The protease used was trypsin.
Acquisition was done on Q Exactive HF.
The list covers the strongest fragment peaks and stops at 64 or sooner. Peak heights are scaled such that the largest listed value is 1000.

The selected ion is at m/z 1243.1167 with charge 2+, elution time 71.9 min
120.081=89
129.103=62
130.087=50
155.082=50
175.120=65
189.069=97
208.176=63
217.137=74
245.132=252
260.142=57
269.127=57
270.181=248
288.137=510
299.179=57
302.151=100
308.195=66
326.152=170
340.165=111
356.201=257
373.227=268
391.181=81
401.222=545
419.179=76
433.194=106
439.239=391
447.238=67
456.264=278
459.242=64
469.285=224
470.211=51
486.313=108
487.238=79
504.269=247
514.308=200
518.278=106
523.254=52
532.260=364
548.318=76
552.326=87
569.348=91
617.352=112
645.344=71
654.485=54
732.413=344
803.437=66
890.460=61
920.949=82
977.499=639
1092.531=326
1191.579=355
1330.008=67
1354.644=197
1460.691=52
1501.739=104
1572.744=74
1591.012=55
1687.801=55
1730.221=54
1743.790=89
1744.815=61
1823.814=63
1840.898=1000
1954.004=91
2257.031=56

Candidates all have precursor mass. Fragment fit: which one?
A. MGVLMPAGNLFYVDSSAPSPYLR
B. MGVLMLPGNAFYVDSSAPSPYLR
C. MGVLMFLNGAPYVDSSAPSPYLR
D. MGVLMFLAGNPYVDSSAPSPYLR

MGVLMLPGNAFYVDSSAPSPYLR, option B. b and y ions with a match: 15 for A, 19 for B, 14 for C and 14 for D.

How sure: confident
Assigned peaks:
mz,ion
120.081,immonium F
155.082,PG internal
175.120,y(1)
189.069,b(2)
217.137,LM-CO internal
245.132,LM internal
260.142,a(3)
270.181,GVL internal
288.137,b(3)
373.227,a(4)
401.222,b(4)
504.269,a(5)
532.260,b(5)
548.318,y(4)
617.352,y(5)-H2O
645.344,b(6)
732.413,y(6)
803.437,y(7)
890.460,y(8)
920.949,y(17)++
977.499,y(9)
1092.531,y(10)
1191.579,y(11)
1354.644,y(12)
1501.739,y(13)
1572.744,y(14)
1840.898,y(17)
1954.004,y(18)